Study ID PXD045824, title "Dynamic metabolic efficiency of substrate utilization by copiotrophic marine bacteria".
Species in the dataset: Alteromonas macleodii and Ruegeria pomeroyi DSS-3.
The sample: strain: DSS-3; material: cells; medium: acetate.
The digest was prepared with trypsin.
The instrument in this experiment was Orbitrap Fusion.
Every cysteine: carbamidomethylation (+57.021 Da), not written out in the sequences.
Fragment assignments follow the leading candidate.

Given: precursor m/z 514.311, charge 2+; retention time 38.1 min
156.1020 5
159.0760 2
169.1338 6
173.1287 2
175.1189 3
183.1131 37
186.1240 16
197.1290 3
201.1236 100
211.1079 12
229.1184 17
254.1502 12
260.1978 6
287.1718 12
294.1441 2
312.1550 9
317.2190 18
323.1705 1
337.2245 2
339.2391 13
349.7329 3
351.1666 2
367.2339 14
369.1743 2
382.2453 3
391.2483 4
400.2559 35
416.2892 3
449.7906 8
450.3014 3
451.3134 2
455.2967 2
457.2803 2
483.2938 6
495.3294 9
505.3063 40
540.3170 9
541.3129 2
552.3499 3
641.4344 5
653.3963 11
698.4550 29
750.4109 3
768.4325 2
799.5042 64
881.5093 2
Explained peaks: {"internal-TG": 159.0760, "internal-PV-CO": 169.1338, "internal-GK": 186.1240, "internal-PV": 197.1290, "a2": 201.1236, "b2-H2O": 211.1079, "b2": 229.1184, "internal-PVG": 254.1502, "y2": 260.1978, "internal-TGK": 287.1718, "b3-H2O": 312.1550, "y3": 317.2190, "y7++": 349.7329, "internal-PVGI": 367.2339, "b4-H2O": 369.1743, "internal-GKPV": 382.2453, "y8-H2O++": 391.2483, "y8++": 400.2559, "y4": 416.2892, "y9++": 449.7906, "precursor-H2O++": 505.3063, "y6": 641.4344, "y7": 698.4550, "b8-H2O": 750.4109, "b8": 768.4325, "y8": 799.5042, "b9": 881.5093}
Sequence: EVTGKPVGIK
Assignment confidence: 99%
Modified residues: none; Elemental formula: C46H82N12O14; Calculated monoisotopic mass: 1026.6073 Da; Intensity explained: 79%; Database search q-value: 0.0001; From protein: Glutamate synthase family protein (SPO3272, Q5LND9); Residues: 299-308; Species: Ruegeria pomeroyi; Neutral mass: 1026.607 Da